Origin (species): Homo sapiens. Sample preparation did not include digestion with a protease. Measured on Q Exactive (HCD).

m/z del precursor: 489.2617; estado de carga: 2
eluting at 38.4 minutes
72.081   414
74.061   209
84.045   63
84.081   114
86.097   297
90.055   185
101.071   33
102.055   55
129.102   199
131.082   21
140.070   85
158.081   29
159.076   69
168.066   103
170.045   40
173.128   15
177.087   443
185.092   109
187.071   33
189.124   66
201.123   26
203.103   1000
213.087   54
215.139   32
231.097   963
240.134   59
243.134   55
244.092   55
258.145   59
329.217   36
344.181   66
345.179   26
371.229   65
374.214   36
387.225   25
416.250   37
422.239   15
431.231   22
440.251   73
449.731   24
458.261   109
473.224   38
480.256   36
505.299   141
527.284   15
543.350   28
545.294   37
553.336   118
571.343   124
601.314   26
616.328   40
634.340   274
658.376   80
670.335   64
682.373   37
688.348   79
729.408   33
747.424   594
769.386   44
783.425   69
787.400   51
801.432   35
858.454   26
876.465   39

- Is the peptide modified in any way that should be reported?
  No, none.

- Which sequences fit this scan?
  TEIEKSISA, probability 99%

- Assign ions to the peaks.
  a1 at 74.061, imm. E-H2O at 84.045, imm. K-NH3 at 84.081, imm. L/I at 86.097, y1 at 90.055, imm. E at 102.055, y2-H2O at 159.076, SI-CO internal at 173.128, y2 at 177.087, SI internal at 201.123, a2 at 203.103, b2-H2O at 213.087, EI-CO internal at 215.139, b2 at 231.097, EK-H2O internal at 240.134, EI internal at 243.134, EK internal at 258.145, KSI internal at 329.217, b3 at 344.181, EKS internal at 345.179, IEK internal at 371.229, y7 2+ at 374.214, KSIS internal at 416.250, IEKS internal at 458.261, b4 at 473.224, prec-H2O 2+ at 480.256, y5 at 505.299, b5 at 601.314, y6-H2O at 616.328, y6 at 634.340, b6-H2O at 670.335, b6 at 688.348, y7-H2O at 729.408, y7 at 747.424, b7-H2O at 783.425, b7 at 801.432, y8-H2O at 858.454, y8 at 876.465

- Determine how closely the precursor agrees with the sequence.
  Against the calculated m/z of 489.2611, the error is +1.2 ppm.

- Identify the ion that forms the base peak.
  The peak at m/z 203.103 is assigned to a2, which represents the first 2 residues (TE), charge 1+, minus CO.

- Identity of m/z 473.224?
  That's b4 at m/z 473.224, in other words the first 4 residues (TEIE), charge 1+.